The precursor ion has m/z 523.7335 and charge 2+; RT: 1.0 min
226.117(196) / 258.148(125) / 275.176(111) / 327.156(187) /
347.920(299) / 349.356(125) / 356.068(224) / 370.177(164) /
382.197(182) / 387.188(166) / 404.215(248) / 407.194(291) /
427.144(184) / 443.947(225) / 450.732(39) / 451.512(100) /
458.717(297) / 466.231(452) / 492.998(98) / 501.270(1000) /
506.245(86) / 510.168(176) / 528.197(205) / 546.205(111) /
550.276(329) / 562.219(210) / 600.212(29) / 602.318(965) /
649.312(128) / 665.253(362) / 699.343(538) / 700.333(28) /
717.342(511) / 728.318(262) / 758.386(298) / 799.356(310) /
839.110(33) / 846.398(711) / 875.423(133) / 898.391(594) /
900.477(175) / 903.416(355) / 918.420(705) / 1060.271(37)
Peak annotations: y3 +QEK = 404.215, y4 +P = 501.270, y5 +T = 602.318, y6 +D = 717.342, y7 +E = 846.398, b5 = 546.205, y2-H2O = 258.148, y3-NH3 = 387.188, y6-H2O = 699.343, b4-H2O = 427.144, b5-H2O = 528.197
Peptide: EAEDTPQEK (prob. 99%)
PTMs: none
Matched intensity: 40%
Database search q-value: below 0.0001
Neutral mass: 1045.452 Da
Order taken from the database: E1-A2, Q7-K9

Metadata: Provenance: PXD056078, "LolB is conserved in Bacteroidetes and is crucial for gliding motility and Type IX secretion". The biological source of the sample is Flavobacterium johnsoniae. Protein cleavage by trypsin. The peptides were measured on timsTOF Pro.